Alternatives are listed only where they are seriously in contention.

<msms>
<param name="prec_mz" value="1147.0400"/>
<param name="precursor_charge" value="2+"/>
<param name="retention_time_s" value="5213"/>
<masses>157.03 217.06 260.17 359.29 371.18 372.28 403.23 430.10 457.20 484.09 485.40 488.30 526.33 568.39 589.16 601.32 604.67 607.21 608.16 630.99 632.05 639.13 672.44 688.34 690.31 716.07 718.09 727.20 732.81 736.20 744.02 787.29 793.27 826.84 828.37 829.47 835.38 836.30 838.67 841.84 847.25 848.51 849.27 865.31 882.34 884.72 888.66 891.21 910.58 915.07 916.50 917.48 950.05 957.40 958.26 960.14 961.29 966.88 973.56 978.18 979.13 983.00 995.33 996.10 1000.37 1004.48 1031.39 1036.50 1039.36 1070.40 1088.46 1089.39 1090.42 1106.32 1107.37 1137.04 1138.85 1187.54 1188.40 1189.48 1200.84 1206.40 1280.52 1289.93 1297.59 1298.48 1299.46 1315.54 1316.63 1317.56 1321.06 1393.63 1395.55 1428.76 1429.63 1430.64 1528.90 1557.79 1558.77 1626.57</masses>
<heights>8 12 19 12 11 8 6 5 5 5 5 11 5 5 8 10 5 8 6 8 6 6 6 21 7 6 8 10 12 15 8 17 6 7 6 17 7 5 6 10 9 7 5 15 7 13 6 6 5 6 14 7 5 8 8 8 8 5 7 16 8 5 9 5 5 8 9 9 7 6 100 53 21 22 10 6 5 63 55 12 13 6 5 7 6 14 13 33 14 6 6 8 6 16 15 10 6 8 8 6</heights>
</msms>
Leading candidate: SEMSGDEELQVGDEVSLEVIK
Conf.: high
PTMs: none
Chemical formula: C95H157N23O40S
Theoretical neutral mass: 2292.0679 Da
Error: -1.1 ppm
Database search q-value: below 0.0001
Species: Filifactor alocis
Observed mass: 2292.065 Da
Stretches of unproven order: S1-E2, S4-D6, I20-K21
Assigned peaks: 217.06 -> b2+, 260.17 -> y2+, 359.29 -> y3+, 488.30 -> y4+, 589.16 -> b6-H2O+, 601.32 -> y5+, 607.21 -> b6+, 688.34 -> y6+, 718.09 -> b7-H2O+, 736.20 -> b7+, 787.29 -> y7+, 847.25 -> b8-H2O+, 865.31 -> b8+, 916.50 -> y8+, 917.48 -> y8+ isotope, 961.29 -> b9-NH3+, 973.56 -> y18++, 978.18 -> b9+, 979.13 -> b9+ isotope, 1031.39 -> y9+, 1088.46 -> y10+, 1089.39 -> y10+ isotope, 1106.32 -> b10+, 1107.37 -> b10+ isotope, 1187.54 -> y11+, 1188.40 -> y11+ isotope, 1297.59 -> y12-H2O+, 1315.54 -> y12+, 1316.63 -> y12+ isotope, 1428.76 -> y13+, 1429.63 -> y13+ isotope, 1557.79 -> y14+, 1558.77 -> y14+ isotope

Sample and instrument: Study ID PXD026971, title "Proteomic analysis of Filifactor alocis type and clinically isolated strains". The sample was prepared from Filifactor alocis. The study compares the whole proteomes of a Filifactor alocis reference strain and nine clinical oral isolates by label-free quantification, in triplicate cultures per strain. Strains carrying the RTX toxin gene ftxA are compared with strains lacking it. Recorded for this sample: material: cells; medium: fastidious anaerobe agar; time: 3 days; extract: tryptic digest (PreOmics iST). Protease: trypsin. Instrument and fragmentation method: Orbitrap Fusion, HCD. Low-resolution MS/MS; allow 0.5 m/z on fragment masses.